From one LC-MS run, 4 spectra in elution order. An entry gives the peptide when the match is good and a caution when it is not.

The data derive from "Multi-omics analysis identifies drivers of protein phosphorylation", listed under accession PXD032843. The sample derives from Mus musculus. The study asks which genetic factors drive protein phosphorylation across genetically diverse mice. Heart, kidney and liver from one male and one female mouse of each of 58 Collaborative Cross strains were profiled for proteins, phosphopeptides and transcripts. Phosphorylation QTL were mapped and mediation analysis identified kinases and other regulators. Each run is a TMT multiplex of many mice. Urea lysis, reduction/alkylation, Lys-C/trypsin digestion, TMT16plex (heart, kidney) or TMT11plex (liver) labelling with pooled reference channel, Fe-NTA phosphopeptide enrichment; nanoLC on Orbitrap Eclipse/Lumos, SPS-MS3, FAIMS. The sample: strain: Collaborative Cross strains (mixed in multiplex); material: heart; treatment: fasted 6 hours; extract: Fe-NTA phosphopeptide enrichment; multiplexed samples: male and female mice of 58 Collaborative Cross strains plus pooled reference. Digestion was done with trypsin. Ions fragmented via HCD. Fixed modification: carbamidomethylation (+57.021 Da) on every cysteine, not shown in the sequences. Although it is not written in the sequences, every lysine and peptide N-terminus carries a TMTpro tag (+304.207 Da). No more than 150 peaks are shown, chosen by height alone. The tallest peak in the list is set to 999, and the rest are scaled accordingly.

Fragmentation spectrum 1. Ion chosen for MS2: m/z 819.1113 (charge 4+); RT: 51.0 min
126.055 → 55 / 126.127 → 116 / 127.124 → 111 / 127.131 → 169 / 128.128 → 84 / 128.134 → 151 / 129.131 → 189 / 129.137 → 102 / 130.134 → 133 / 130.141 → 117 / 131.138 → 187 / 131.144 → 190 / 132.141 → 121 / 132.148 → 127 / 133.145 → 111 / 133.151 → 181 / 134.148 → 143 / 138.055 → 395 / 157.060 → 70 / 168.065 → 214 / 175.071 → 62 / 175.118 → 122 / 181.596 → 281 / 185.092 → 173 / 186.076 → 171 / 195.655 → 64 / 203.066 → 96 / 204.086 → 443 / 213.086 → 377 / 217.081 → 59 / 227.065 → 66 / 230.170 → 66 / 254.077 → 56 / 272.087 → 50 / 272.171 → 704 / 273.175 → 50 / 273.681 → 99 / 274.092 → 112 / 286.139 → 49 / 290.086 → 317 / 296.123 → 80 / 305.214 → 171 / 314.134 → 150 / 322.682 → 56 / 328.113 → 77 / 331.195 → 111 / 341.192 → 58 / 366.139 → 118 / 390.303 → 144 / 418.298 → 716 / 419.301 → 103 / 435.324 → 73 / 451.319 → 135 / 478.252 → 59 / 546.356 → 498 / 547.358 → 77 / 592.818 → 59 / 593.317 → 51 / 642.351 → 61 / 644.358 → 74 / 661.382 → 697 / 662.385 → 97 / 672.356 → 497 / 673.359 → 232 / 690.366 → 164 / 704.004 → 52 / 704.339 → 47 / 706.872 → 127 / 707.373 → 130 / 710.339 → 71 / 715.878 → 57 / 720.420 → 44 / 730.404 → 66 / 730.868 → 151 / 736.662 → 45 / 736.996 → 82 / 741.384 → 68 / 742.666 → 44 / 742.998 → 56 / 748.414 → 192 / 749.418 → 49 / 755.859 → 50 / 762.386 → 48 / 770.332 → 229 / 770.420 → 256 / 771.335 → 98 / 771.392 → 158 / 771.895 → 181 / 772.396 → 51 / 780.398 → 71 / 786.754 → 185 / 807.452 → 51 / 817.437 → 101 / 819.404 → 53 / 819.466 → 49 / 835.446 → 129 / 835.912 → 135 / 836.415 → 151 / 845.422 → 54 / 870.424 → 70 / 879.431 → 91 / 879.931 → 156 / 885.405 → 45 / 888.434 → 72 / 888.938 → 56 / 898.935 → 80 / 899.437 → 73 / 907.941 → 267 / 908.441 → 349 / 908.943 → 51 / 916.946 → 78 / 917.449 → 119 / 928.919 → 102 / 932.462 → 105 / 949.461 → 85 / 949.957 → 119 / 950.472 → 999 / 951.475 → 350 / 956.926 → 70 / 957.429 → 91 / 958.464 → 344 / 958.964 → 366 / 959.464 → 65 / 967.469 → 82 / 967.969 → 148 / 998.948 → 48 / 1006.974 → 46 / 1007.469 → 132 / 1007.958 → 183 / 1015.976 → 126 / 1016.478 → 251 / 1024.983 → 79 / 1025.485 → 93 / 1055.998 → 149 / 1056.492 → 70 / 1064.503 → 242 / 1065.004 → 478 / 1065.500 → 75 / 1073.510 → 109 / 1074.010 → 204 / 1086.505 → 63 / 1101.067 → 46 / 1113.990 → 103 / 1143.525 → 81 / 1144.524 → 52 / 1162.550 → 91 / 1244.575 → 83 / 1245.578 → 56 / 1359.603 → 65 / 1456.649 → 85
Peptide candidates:
- LQDSSDPDT(+79.97)GSEEEVSSRLSPPHS(+79.97)PR	45%
- LQDSSDPDTGSEEEVSSRLS(+79.97)PPHS(+79.97)PR	35%
- LQDSSDPDTGS(+79.97)EEEVSSRLSPPHS(+79.97)PR	10%
Same sequence; the site is what is uncertain.
Ions assigned (best match):
  175.12 y1
  272.17 y2
  770.33 y6
  418.30 b1
  546.36 b2
  661.38 b3
  748.41 b4
  835.45 b5
  950.47 b6
  1162.55 b8
  341.19 y3-98
  478.25 y4-98
  672.36 y6-98
  715.88 y13-98^2
  755.86 y13-18^2
  780.40 y14-98^2
  888.43 y16-98^2
  916.95 y17-98^2
  956.93 y17-18^2
  957.43 y17-17^2
  644.36 b3-17
  730.40 b4-18
  817.44 b5-18
  932.46 b6-18
  390.30 a1
  720.42 a4
  807.45 a5
  328.11 int DPD
  305.21 cleaved tag
  126.13 reporter ion
  127.12 reporter ion
  127.13 reporter ion
  128.13 reporter ion
  128.13 reporter ion
  129.13 reporter ion
  129.14 reporter ion
  130.13 reporter ion
  130.14 reporter ion
  131.14 reporter ion
  131.14 reporter ion
  132.14 reporter ion
  132.15 reporter ion
  133.15 reporter ion
  133.15 reporter ion
  134.15 reporter ion
  273.18 y2 isotope
  419.30 b1 isotope
  547.36 b2 isotope
  662.39 b3 isotope
  673.36 y6-98 isotope
  749.42 b4 isotope
  771.34 y6 isotope
  888.94 y16-98^2 isotope
  917.45 y17-98^2 isotope
  951.48 b6 isotope

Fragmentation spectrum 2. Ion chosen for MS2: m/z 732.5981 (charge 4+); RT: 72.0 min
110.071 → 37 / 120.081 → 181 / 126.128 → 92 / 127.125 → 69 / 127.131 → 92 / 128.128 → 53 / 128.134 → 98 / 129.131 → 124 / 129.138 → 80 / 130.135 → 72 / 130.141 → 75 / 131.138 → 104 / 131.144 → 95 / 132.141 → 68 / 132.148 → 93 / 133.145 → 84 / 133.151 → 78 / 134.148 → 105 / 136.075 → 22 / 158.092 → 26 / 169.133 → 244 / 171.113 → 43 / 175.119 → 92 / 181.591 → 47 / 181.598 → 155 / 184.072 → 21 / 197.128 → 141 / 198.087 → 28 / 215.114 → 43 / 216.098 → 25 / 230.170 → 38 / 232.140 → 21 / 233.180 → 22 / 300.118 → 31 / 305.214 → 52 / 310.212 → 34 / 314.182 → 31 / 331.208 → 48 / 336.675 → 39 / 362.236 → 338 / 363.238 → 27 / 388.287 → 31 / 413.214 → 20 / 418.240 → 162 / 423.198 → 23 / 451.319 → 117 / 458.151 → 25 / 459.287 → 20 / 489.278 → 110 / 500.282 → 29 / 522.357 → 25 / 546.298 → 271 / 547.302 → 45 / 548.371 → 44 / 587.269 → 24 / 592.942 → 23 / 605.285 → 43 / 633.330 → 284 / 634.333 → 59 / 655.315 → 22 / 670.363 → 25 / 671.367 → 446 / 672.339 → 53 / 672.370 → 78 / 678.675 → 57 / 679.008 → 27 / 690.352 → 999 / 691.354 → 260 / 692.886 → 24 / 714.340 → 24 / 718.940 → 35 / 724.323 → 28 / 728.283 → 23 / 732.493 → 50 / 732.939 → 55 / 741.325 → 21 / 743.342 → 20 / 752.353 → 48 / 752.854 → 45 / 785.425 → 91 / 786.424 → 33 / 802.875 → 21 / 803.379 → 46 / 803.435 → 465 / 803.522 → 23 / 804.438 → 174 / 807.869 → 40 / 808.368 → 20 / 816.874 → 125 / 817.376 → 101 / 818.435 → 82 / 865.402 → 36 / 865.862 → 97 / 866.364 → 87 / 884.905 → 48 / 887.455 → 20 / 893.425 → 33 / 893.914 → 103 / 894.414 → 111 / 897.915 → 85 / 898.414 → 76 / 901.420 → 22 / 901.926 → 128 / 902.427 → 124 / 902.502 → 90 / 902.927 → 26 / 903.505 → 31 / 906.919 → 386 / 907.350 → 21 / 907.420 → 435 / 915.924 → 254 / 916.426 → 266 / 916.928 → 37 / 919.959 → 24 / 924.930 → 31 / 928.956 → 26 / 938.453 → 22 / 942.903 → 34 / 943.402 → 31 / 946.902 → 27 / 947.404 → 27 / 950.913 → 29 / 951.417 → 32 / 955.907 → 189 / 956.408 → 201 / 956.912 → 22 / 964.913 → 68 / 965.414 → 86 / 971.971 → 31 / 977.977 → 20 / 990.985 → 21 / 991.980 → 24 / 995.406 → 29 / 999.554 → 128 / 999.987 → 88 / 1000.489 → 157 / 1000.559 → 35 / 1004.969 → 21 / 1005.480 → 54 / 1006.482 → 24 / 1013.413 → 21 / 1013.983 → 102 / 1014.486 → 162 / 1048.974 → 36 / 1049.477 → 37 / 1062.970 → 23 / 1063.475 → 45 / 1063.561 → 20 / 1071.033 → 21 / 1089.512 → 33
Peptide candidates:
- GPPDFS(+79.97)SDEEREPTPVLGSGASVGR	75%
- GPPDFSS(+79.97)DEEREPTPVLGSGASVGR	25%
Same sequence; the site is what is uncertain.
Ions assigned (best match):
  175.12 y1
  232.14 y2
  331.21 y3
  418.24 y4
  489.28 y5
  546.30 y6
  633.33 y7
  690.35 y8
  803.44 y9
  902.50 y10
  999.55 y11
  500.28 y11^2
  971.97 y19^2
  362.24 b1
  459.29 b2
  671.37 b4
  818.44 b5
  865.86 b12^2
  964.91 b14^2
  1062.97 b16^2
  158.09 y1-17
  215.11 y2-17
  314.18 y3-17
  672.34 y8-18
  336.68 y8-18^2
  785.43 y9-18
  887.46 b6-98
  1089.51 b8-98
  752.35 b11-98^2
  816.87 b12-98^2
  865.40 b13-98^2
  915.92 b14-98^2
  955.91 b14-18^2
  1013.98 b16-98^2
  169.13 int PV-28
  171.11 int LG
  197.13 int PV
  198.09 int SGA-18
  216.10 int SGA
  310.21 int PVL
  120.08 immonium F
  305.21 cleaved tag
  126.13 reporter ion
  127.13 reporter ion
  127.13 reporter ion
  128.13 reporter ion
  128.13 reporter ion
  129.13 reporter ion
  129.14 reporter ion
  130.14 reporter ion
  130.14 reporter ion
  131.14 reporter ion
  131.14 reporter ion
  132.14 reporter ion
  132.15 reporter ion
  133.15 reporter ion
  133.15 reporter ion
  134.15 reporter ion
  363.24 b1 isotope
  547.30 y6 isotope
  634.33 y7 isotope
  672.37 b4 isotope
  691.35 y8 isotope
  752.85 b11-98^2 isotope
  786.42 y9-18 isotope
  804.44 y9 isotope
  817.38 b12-98^2 isotope
  866.36 b12^2 isotope
  903.51 y10 isotope
  916.43 b14-98^2 isotope
  916.93 b14-98^2 2nd isotope
  956.41 b14-18^2 isotope
  956.91 b14-18^2 2nd isotope
  965.41 b14^2 isotope
  1000.56 y11 isotope
  1014.49 b16-98^2 isotope
  1063.48 b16^2 isotope

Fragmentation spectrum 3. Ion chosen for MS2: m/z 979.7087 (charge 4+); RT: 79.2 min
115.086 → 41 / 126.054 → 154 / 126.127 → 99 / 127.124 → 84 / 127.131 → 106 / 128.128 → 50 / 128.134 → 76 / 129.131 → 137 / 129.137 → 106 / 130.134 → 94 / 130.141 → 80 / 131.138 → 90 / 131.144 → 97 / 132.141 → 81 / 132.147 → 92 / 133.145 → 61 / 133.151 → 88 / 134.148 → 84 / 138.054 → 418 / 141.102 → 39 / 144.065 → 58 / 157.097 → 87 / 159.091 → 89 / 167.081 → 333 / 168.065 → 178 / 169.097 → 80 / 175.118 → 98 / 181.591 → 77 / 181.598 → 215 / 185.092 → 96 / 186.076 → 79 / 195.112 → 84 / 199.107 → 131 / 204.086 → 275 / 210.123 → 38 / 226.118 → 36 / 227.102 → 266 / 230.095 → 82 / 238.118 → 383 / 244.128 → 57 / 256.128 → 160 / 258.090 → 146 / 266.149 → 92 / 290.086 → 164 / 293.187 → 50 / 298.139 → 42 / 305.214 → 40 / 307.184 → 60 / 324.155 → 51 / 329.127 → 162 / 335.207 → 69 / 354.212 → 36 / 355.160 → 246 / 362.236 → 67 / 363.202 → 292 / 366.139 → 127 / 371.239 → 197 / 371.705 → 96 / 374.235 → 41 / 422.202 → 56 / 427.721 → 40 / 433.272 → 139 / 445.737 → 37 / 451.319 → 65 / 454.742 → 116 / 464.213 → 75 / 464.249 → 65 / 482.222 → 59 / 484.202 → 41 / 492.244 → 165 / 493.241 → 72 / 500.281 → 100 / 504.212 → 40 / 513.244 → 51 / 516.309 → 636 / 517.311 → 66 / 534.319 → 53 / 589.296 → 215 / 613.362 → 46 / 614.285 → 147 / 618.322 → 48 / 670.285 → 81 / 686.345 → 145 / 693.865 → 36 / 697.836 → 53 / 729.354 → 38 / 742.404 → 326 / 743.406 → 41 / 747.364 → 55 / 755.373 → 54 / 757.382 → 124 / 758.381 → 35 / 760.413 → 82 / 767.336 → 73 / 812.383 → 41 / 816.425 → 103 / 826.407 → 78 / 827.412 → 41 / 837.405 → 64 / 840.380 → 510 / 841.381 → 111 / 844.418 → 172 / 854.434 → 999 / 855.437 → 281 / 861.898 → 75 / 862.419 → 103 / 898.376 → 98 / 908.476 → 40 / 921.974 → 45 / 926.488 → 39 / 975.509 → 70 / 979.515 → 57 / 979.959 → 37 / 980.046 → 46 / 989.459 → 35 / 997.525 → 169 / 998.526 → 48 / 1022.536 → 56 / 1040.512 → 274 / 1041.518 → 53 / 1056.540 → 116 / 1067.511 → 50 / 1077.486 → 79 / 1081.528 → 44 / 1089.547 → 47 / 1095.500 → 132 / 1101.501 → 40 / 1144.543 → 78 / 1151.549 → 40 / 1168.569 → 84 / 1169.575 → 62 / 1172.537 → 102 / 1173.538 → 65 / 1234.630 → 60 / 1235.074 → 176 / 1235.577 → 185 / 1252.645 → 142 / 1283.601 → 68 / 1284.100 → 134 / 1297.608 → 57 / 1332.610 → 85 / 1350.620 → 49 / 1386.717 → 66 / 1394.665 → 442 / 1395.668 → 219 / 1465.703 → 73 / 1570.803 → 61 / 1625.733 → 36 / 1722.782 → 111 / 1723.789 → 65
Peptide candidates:
- GAT(+79.97)PEPSAPSAPPPAPEPSAPCAPEQWPAGEEPVR	99%
PTMs: phosphorylation on T3
Calculated mass: 3914.8147 Da
Mass error: -2.3 ppm
Share of listed intensity explained: 71%
Bonds covered: 21 of 34
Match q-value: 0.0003
Ions assigned:
  175.12 y1
  371.24 y3
  500.28 y4
  686.35 y6
  757.38 y7
  854.43 y8
  427.72 y8^2
  1040.51 y9
  1168.57 y10
  1297.61 y11
  1394.67 y12
  697.84 y12^2
  1465.70 y13
  1625.73 y14
  1722.78 y15
  861.90 y15^2
  989.46 y18^2
  1235.07 y23^2
  1283.60 y24^2
  362.24 b1
  433.27 b2
  614.29 b3
  840.38 b5
  1095.50 b8
  1350.62 b11
  354.21 y3-17
  837.41 y8-17
  1151.55 y10-17
  516.31 b3-98
  613.36 b4-98
  742.40 b5-98
  926.49 b7-98
  997.53 b8-98
  1077.49 b8-18
  1252.65 b11-98
  1332.61 b11-18
  812.38 a5
  1067.51 a8
  141.10 int AP-28
  157.10 int PS-28
  167.08 int PS-18
  169.10 int AP
  185.09 int PS
  195.11 int PP
  199.11 int PE-28
  226.12 int PAG
  227.10 int PE
  230.10 int PC-28
  238.12 int PSA-18
  256.13 int PSA
  258.09 int PC
  266.15 int APP
  298.14 int APE
  324.16 int PEP
  329.13 int APC
  355.16 int PEQ
  363.20 int APPP
  482.22 int PEPSA
  484.20 int PAGEE
  492.24 int PPAPE
  589.30 int PPPAPE
  159.09 immonium W
  305.21 cleaved tag
  126.13 reporter ion
  127.12 reporter ion
  127.13 reporter ion
  128.13 reporter ion
  128.13 reporter ion
  129.13 reporter ion
  129.14 reporter ion
  130.13 reporter ion
  130.14 reporter ion
  131.14 reporter ion
  131.14 reporter ion
  132.14 reporter ion
  132.15 reporter ion
  133.15 reporter ion
  133.15 reporter ion
  134.15 reporter ion
  517.31 b3-98 isotope
  743.41 b5-98 isotope
  758.38 y7 isotope
  841.38 b5 isotope
  855.44 y8 isotope
  998.53 b8-98 isotope
  1041.52 y9 isotope
  1169.58 y10 isotope
  1235.58 y23^2 isotope
  1284.10 y24^2 isotope
  1395.67 y12 isotope
  1723.79 y15 isotope

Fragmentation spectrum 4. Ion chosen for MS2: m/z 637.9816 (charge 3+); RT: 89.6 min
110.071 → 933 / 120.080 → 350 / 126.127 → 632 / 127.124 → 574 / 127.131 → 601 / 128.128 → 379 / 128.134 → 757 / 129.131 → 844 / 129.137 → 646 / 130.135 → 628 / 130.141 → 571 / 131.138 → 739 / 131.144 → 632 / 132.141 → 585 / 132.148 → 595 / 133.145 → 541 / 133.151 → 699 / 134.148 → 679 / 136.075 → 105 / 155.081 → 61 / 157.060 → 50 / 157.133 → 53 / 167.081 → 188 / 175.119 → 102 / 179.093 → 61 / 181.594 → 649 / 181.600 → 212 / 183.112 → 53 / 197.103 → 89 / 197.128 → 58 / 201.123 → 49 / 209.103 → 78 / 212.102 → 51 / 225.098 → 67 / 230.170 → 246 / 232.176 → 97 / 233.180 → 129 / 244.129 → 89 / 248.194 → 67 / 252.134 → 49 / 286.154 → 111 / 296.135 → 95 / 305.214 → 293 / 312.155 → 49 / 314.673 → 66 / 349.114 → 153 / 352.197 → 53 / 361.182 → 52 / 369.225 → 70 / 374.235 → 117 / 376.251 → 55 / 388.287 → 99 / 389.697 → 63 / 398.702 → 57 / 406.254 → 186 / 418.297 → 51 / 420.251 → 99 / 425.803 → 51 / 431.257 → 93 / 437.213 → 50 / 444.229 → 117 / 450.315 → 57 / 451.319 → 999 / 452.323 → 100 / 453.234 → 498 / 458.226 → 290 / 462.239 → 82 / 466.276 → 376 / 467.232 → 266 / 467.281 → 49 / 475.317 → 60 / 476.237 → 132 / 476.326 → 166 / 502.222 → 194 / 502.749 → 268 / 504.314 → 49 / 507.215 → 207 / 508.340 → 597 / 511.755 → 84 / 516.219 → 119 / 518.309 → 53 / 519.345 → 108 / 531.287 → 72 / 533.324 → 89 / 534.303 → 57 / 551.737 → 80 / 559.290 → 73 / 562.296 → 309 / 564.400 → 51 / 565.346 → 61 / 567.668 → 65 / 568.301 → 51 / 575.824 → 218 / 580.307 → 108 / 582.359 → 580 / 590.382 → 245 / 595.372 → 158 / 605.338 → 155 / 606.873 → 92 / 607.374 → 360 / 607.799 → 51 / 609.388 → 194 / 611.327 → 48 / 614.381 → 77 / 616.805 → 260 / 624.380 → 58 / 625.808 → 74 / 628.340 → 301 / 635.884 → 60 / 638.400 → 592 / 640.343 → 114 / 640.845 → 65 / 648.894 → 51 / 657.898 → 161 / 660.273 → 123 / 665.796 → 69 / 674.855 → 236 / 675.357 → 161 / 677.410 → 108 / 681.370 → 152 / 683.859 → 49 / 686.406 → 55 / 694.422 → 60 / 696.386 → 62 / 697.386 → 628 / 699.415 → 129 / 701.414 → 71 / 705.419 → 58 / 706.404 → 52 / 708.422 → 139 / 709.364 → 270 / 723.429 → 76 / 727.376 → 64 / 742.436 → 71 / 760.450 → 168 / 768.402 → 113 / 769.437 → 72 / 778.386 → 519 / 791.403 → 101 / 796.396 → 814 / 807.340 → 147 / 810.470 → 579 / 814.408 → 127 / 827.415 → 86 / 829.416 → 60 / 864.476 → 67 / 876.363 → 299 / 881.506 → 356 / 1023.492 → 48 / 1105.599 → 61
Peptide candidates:
- S(+79.97)GMFSHALDMK	99%
PTMs: phosphorylation on S1
Calculated mass: 1910.9281 Da
Mass error: -2.7 ppm
Share of listed intensity explained: 59%
Bonds covered: 7 of 10
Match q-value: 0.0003
Ions assigned:
  451.32 y1
  582.36 y2
  697.39 y3
  810.47 y4
  881.51 y5
  1105.60 y7
  660.27 b3
  807.34 b4
  516.22 b6^2
  551.74 b7^2
  665.80 b9^2
  864.48 y5-17
  431.26 b2-98
  562.30 b3-98
  709.36 b4-98
  796.40 b5-98
  876.36 b5-18
  467.23 b6-98^2
  507.22 b6-18^2
  502.75 b7-98^2
  559.29 b8-98^2
  616.81 b9-98^2
  197.10 int SH-28
  209.10 int HA
  225.10 int SH
  296.14 int SHA
  437.21 int HALD
  110.07 immonium H
  120.08 immonium F
  305.21 cleaved tag
  126.13 reporter ion
  127.12 reporter ion
  127.13 reporter ion
  128.13 reporter ion
  128.13 reporter ion
  129.13 reporter ion
  129.14 reporter ion
  130.14 reporter ion
  130.14 reporter ion
  131.14 reporter ion
  131.14 reporter ion
  132.14 reporter ion
  132.15 reporter ion
  133.15 reporter ion
  133.15 reporter ion
  134.15 reporter ion
  452.32 y1 isotope